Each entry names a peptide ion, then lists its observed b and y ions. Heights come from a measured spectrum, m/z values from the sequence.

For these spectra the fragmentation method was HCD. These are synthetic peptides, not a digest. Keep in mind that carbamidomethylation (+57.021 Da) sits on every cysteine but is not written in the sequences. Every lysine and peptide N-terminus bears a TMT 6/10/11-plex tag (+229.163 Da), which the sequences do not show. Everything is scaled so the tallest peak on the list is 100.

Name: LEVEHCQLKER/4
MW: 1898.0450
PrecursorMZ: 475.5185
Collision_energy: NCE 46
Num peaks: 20
175.119 22 y1
304.162 3 y2
331.213 2 y3^2+
343.254 36 b1
387.755 3 y4^2+
400.555 1 y7^3+
419.237 4 b5^2+
451.785 4 y5^2+
472.297 100 b2
499.252 1 b6^2+
531.800 17 y6^2+
571.365 27 b3
600.329 5 y7^2+
661.419 1 y3
664.851 2 y8^2+
700.408 28 b4
774.503 1 y4
837.467 2 b5
902.562 2 y5
1062.593 4 y6

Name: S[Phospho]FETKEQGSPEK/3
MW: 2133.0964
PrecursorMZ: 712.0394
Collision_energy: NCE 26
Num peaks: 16
301.689 11 y3^2+
376.276 77 y1
397.169 45 b1
566.296 17 b5^2+
602.371 100 y3
630.818 50 b6^2+
680.895 38 y8^2+
694.847 47 b7^2+
723.358 21 b8^2+
731.419 58 y9^2+
746.425 49 y5
766.874 20 b9^2+
869.475 62 y11^2+
874.483 20 y6
879.921 11 b11^2+
1003.526 11 y7

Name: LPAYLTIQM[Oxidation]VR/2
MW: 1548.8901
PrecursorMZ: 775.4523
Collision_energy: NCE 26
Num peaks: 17
175.119 11 y1
274.187 1 y2
343.254 100 b1
511.344 3 b3
549.281 1 y4
604.329 7 y10^2+
674.407 4 b4
763.413 4 y6
787.492 4 b5
876.497 4 y7
888.539 2 b6
1001.623 2 b7
1039.560 3 y8
1110.598 1 y9
1129.682 2 b8
1207.650 71 y10
1276.717 1 b9